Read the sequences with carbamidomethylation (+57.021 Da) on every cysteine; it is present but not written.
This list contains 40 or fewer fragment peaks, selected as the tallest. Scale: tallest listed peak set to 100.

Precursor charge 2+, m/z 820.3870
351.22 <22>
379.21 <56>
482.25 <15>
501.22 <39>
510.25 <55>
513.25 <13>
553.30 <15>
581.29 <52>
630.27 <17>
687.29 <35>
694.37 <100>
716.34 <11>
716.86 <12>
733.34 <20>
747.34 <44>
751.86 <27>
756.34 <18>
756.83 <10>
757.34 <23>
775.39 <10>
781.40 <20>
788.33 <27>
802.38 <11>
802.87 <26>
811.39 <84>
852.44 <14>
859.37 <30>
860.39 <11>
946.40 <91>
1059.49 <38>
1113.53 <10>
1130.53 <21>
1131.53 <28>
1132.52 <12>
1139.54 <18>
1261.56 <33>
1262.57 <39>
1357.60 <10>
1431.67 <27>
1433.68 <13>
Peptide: HAGLMAISATGEGCHK
Posterior probability: 0.50
Next best: HAGLMALSATGEGCHK, 0.50
Observed mass: 1638.759 Da
Peak assignments (first sequence):
351.22 <22> a4
379.21 <56> b4
482.25 <15> a5
501.22 <39> y4
510.25 <55> b5
513.25 <13> unknown
553.30 <15> unknown
581.29 <52> b6
630.27 <17> y5
687.29 <35> y6
694.37 <100> b7
716.34 <11> y14++
716.86 <12> unknown
733.34 <20> unknown
747.34 <44> b15++
751.86 <27> y15++
756.34 <18> unknown
756.83 <10> unknown
757.34 <23> unknown
775.39 <10> unknown
781.40 <20> b8
788.33 <27> y7
802.38 <11> unknown
802.87 <26> unknown
811.39 <84> precursor-H2O++
852.44 <14> b9
859.37 <30> y8
860.39 <11> unknown
946.40 <91> y9
1059.49 <38> y10
1113.53 <10> unknown
1130.53 <21> y11
1131.53 <28> y11 M+1
1132.52 <12> unknown
1139.54 <18> b12
1261.56 <33> y12
1262.57 <39> y12 M+1
1357.60 <10> unknown
1431.67 <27> y14
1433.68 <13> unknown

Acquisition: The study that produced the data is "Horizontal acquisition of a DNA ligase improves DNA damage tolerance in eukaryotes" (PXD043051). Sample organism: Adineta vaga. Experimental condition: material: whole animal soluble protein extract. The proteins had been digested by trypsin. The experiment used timsTOF Pro as its mass spectrometer.